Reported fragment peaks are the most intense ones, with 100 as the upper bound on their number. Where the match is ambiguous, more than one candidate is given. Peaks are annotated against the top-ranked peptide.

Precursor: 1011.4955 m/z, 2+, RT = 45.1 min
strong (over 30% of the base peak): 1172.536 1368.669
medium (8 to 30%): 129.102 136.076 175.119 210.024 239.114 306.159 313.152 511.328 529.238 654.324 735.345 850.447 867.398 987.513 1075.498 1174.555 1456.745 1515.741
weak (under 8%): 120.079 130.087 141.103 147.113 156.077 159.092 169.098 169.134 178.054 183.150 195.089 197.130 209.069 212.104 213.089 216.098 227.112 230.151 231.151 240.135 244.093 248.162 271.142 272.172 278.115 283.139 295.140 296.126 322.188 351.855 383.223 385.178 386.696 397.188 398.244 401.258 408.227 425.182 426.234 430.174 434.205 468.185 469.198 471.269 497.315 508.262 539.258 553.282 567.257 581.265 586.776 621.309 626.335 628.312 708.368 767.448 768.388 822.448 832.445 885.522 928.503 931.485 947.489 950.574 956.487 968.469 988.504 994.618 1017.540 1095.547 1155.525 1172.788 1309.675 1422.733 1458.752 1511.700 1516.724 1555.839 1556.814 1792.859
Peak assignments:
175.12: y1
306.16: y2
735.35: y6
1075.50: y9
1172.54: y10
586.78: y10 2+
1368.67: y12
1515.74: y13
1792.86: y16
230.15: b2
654.32: b6
850.45: b8
947.49: b9
529.24: y9-H2O 2+
1155.53: y10-NH3
832.45: b8-H2O
626.34: a6
822.45: a8
169.13: int(PV-CO)
197.13: int(PV)
216.10: int(QD-CO)
244.09: int(QD)
278.12: int(GGY)
425.18: int(GGYF)
120.08: immonium F
136.08: immonium Y
Peptide call: TKGGYFPVPPQDSVQDMR
Confidence in the match: very likely, 90%
Modified residues: none
Formula: C89H136N24O28S
Monoisotopic mass: 2020.9677 Da
Precursor mass error: +4.3 ppm
Residues whose order the peaks leave open: T1-K2, G3-Y5, P7-V8, P10-D12, S13-D16

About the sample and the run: Digestion was done with trypsin. Measured on Q Exactive.